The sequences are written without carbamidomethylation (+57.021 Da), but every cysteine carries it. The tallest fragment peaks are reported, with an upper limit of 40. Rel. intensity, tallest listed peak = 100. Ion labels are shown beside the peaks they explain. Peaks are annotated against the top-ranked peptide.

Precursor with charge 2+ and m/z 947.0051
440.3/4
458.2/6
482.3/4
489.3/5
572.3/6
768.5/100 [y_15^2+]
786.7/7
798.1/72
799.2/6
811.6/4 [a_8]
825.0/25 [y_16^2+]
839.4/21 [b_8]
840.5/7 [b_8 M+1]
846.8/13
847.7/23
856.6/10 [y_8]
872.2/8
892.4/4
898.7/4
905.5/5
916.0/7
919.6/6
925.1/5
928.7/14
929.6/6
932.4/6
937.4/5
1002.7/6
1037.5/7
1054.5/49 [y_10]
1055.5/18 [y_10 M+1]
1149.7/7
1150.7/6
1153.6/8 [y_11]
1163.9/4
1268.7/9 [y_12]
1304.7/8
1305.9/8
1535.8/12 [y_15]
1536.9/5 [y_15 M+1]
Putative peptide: MILPGLDVPTPSPEEVAK
Est. probability: 90%
Modifications: none
Precursor error: -0.5 ppm
Cleavages seen: 6 of 17
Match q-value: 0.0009
From protein: Fructose-bisphosphate aldolase (KP509_21G074600, A0A8T2SEK4)
Taxon: Ceratopteris richardii
Neutral mass: 1891.996 Da

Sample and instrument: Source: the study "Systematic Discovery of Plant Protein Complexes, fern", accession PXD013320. Organism(s): Ceratopteris richardii. Sample conditions: run type: fraction series; material: frond extract; extract: native extract, size exclusion chromatography. Proteolysis was carried out with trypsin. The spectra were recorded on Orbitrap Fusion. Fragment tolerance: 0.5 m/z.